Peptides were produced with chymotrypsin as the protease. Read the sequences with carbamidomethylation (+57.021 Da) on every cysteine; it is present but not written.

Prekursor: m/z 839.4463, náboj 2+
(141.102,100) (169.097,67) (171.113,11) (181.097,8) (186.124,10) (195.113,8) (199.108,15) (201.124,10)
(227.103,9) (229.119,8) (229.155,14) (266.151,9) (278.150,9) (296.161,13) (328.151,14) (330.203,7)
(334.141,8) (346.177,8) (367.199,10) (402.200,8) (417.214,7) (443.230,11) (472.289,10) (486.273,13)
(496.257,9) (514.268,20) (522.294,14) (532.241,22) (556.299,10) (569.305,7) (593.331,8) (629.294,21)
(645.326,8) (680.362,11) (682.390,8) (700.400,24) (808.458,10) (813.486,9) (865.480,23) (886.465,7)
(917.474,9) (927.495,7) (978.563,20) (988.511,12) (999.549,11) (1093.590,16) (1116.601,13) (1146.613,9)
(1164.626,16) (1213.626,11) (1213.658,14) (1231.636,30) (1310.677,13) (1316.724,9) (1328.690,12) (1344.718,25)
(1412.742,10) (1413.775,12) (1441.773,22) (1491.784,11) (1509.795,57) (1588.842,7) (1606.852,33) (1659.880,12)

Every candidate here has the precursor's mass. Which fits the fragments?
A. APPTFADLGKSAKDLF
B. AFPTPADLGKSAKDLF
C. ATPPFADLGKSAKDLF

The answer is APPTFADLGKSAKDLF, option A. A count of matched b and y ions gives 15 for A, 11 for B and 11 for C.

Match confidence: 99%
Peak identities:
* 522.294 = y4
* 593.331 = y5
* 680.362 = y6
* 808.458 = y7
* 865.480 = y8
* 978.563 = y9
* 1093.590 = y10
* 1164.626 = y11
* 1412.742 = y13
* 1509.795 = y14
* 1606.852 = y15
* 169.097 = b2
* 266.151 = b3
* 367.199 = b4
* 514.268 = b5
* 1146.613 = y11-H2O
* 1491.784 = y14-H2O
* 1588.842 = y15-H2O
* 496.257 = b5-H2O
* 141.102 = a2
* 486.273 = a5
* 171.113 = internal LG
* 181.097 = internal PT-H2O
* 186.124 = internal GK
* 195.113 = internal PP
* 199.108 = internal PT
* 201.124 = internal DL-CO
* 229.119 = internal DL
* 278.150 = internal PPT-H2O
* 296.161 = internal PPT
* 334.141 = internal FAD
* 346.177 = internal PTF
* 402.200 = internal SAKD
* 417.214 = internal PTFA
* 443.230 = internal PPTF
* 532.241 = internal PTFAD
* 629.294 = internal PPTFAD
* 645.326 = internal PTFADL